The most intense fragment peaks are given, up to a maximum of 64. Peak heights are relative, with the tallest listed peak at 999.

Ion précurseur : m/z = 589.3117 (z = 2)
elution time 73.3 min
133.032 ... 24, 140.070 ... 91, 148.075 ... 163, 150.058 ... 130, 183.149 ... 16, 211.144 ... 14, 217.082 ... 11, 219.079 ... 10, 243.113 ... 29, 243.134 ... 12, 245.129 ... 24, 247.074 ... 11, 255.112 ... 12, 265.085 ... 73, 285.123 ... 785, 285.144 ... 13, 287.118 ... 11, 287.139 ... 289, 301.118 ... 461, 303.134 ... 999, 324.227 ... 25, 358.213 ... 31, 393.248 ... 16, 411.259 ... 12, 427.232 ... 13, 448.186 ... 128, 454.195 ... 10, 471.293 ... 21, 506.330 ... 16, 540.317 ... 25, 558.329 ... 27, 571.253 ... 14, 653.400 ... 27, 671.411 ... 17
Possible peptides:
1. FPIISILEDM (prob. 0.90)
Mods: none
Elemental formula: C55H88N10O16S
Matched intensity: 11%
Backbone bonds with an ion: 7 of 9
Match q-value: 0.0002
Neutral mass: 1176.609 Da
Termini: one end was not made by the enzyme
Residues whose order the peaks leave open: F1-P2, L7-E8
Interpreted peaks: y1 at 150.058, y2 at 265.085, b3 at 358.213, b6-H2O at 653.400, b5 at 558.329, b5-H2O at 540.317, b2 at 245.129, b4 at 471.293, b6 at 671.411, y2-H2O at 247.074

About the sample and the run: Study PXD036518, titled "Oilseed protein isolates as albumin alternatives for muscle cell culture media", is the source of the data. Sample details: organism: Brassica napus; material: rapeseed protein isolate; extract: alkaline extraction, acid precipitation, soluble at pH 7.2, ultrafiltration 3 kDa. enzyme=trypsin. The mass spectrometer used was Orbitrap Exploris 480, with HCD as the fragmentation method.